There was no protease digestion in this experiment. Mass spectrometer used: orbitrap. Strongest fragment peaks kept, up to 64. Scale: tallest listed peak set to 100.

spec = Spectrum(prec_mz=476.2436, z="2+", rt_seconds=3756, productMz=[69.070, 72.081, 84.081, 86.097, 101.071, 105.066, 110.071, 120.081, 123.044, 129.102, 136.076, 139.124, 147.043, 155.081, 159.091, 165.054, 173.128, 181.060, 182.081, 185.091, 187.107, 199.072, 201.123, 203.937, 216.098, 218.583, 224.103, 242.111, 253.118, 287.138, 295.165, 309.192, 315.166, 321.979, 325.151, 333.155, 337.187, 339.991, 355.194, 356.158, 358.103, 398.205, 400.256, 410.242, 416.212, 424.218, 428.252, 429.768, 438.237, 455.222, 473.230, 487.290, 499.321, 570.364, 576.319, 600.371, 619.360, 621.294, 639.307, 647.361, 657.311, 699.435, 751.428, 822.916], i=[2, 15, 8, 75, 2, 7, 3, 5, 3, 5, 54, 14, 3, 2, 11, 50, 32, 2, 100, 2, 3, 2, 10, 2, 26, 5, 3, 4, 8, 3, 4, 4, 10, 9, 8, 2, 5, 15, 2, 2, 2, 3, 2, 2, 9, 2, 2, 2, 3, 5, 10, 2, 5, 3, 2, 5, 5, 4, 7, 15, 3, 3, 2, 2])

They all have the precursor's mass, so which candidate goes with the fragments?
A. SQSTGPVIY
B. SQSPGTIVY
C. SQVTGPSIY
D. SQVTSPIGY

C, SQVTGPSIY. Series b and y, matched ions: 4 for A, 2 for B, 7 for C and 4 for D.

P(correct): 0.99
Identified fragments: imm. V 72.081 | imm. L/I 86.097 | imm. Q 101.071 | imm. Y 136.076 | int. GP 155.081 | int. VT-CO 173.128 | y1 182.081 | int. PS 185.091 | b2-NH3 199.072 | int. VT 201.123 | b2 216.098 | int. GPS-H2O 224.103 | int. GPS 242.111 | y2 295.165 | b3 315.166 | int. VTGP 355.194 | b4-H2O 398.205 | b4 416.212 | b5-H2O 455.222 | b5 473.230 | b7-H2O 639.307 | b7 657.311